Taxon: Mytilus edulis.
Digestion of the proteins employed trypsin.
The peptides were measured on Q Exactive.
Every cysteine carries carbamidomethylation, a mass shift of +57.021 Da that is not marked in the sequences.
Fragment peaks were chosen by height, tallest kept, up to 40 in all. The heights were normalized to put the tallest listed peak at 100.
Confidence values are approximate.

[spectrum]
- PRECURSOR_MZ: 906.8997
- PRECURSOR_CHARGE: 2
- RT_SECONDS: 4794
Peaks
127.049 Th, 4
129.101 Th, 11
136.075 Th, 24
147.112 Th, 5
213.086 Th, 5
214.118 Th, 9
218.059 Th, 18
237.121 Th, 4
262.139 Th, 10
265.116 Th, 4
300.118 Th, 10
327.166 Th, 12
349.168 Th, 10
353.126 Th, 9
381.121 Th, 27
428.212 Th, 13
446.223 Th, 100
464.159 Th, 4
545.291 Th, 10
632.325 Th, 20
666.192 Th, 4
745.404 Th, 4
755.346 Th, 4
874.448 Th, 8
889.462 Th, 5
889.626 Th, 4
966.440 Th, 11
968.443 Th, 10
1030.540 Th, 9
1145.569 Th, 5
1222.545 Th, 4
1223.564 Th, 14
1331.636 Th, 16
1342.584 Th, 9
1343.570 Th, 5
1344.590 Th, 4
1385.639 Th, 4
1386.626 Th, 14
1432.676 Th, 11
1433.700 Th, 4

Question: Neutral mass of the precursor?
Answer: Multiplying (m/z − 1.00728) by 2 gives a neutral mass of 1811.785 Da.

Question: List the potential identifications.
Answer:
- CGYTGEDGVEISVPSDK [0.99]

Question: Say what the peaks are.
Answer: y1 (147.11), y2 (262.14), y3 (349.17), y4 (446.22), y5 (545.29), y6 (632.33), y7 (745.40), y8 (874.45), y10 (1030.54), y11 (1145.57), y13 (1331.64), y14 (1432.68), b2 (218.06), b3 (381.12), y1-H2O (129.10), y4-H2O (428.21), b4-H2O (464.16), a3 (353.13), internal YT-CO (237.12), internal YT (265.12), internal PSD (300.12), immonium Y (136.08)

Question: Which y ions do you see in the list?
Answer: y1, y2, y3, y4, y5, y6, y7, y8, y10, y11, y13 and y14.

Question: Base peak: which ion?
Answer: The m/z 446.223 peak is y4, meaning the last 4 residues (PSDK), charge 1+.

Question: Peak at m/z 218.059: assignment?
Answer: The peak at m/z 218.059 is the ion b2, which here means the first 2 residues (CG), charge 1+.

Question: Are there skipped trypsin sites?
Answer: Missed cleavages: none.